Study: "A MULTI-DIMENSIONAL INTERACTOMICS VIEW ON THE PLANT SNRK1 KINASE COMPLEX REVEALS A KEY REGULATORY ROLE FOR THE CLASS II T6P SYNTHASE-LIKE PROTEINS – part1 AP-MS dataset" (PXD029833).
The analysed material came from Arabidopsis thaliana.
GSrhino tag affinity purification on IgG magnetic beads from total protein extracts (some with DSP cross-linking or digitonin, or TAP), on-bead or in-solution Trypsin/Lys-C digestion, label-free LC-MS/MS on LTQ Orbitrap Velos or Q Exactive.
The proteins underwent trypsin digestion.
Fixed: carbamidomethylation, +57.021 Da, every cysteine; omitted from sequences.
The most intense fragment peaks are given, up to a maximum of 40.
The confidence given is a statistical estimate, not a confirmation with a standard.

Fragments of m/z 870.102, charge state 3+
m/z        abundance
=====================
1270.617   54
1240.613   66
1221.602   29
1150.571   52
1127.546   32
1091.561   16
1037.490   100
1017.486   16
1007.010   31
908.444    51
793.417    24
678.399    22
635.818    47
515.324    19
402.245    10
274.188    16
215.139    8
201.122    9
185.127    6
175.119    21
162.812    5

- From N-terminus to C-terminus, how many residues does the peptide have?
  Residues: 22.

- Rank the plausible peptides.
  {"LDDFVASHLELFAIEDDYIQVR": "99%"}

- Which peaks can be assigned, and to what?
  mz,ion
175.119,y1
274.188,y2
402.245,y3
515.324,y4
678.399,y5
793.417,y6
908.444,y7
1037.490,y8
1150.571,y9
1221.602,y10
1127.546,b10
1240.613,b11
201.122,a2
185.127,int. AI

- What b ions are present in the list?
  b10 and b11.

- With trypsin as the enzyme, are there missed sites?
  No.

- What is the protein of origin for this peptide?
  DUF7725 domain-containing protein (AN1_LOCUS25624, A0A654GAV0), residues 598 to 619.

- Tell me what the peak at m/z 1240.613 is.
  The m/z 1240.613 peak is b11, meaning the first 11 residues (LDDFVASHLEL), charge 1+.